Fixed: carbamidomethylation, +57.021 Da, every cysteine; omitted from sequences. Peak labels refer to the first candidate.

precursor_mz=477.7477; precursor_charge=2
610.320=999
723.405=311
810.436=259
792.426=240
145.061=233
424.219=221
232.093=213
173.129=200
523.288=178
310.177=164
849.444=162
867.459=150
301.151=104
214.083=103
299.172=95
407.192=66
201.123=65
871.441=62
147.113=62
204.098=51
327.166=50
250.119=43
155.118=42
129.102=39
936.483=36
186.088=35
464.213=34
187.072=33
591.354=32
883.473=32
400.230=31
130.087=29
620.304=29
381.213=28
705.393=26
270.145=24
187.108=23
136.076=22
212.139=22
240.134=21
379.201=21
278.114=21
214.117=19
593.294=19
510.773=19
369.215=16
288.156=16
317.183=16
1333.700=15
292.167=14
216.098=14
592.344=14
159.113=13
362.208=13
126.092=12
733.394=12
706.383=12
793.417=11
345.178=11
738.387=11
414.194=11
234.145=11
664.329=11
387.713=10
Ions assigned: 129.102 = y1-H2O, 130.087 = y1-NH3, 136.076 = immonium Y, 145.061 = b2, 147.113 = y1, 159.113 = internal SV-CO, 173.129 = internal SL-CO, 187.108 = internal SV, 201.123 = internal SL, 204.098 = a3, 214.083 = b3-H2O, 214.117 = internal VN, 232.093 = b3, 250.119 = internal NY-CO, 270.145 = internal SLS-H2O, 278.114 = internal NY, 288.156 = internal SLS, 292.167 = y2-H2O, 301.151 = internal SVN, 310.177 = y2, 317.183 = a4, 327.166 = b4-H2O, 345.178 = b4, 362.208 = y6^2, 407.192 = y3-NH3, 424.219 = y3, 464.213 = internal SVNY, 523.288 = y4, 593.294 = y5-NH3, 610.320 = y5, 705.393 = y6-H2O, 706.383 = y6-NH3, 723.405 = y6, 792.426 = y7-H2O, 793.417 = y7-NH3, 810.436 = y7, 849.444 = y8-H2O, 867.459 = y8
Candidates, best first:
* SGSLSVNYK - 0.99
Modifications: none
Formula: C41H67N11O15
Taxon: Trichoplusia ni

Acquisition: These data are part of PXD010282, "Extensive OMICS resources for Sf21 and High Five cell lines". Species listed for the study: Spodoptera frugiperda and Trichoplusia ni. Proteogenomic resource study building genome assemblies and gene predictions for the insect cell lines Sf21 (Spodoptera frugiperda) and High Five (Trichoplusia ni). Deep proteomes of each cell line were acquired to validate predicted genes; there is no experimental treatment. Protease: trypsin. Fragments with a clear isotope pattern were recalculated as singly charged ions.